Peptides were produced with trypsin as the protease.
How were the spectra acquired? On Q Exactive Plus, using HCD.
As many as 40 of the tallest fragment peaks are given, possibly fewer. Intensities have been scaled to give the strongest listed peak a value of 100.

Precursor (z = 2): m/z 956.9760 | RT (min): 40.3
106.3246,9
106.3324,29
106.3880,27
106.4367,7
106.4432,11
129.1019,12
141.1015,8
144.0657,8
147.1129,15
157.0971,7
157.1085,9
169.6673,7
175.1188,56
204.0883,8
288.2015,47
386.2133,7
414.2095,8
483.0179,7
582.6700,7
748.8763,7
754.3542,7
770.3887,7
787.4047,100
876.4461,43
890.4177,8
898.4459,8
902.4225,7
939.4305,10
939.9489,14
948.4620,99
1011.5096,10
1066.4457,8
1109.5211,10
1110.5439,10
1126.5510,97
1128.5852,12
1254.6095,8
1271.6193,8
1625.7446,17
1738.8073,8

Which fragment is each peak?
y1 +R = 175.1188 | y2 +I = 288.2015 | y6 = 787.4047 | y7 +D = 902.4225 | y9 +LL = 1128.5852 | b3 +RQE = 414.2095 | b7 = 898.4459 | b8 +L = 1011.5096 | b9 +D = 1126.5510 | b10 +Q = 1254.6095 | b13 +NQE = 1625.7446 | b14 +I = 1738.8073 | y1-H2O = 157.1085 | y6-NH3 = 770.3887 | b9-NH3 = 1109.5211 | a3 = 386.2133 | precursor-NH3++ = 948.4620

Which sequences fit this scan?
{"RQENEQLLDQNQEIR": "99%"}

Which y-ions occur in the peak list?
y1, y2, y6, y7 and y9.

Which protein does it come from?
Keratinocyte-associated protein 3 (KRTCAP3, Q53RY4), residues 219 to 233.

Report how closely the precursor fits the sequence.
Expected m/z 956.9772; deviation -1.3 ppm.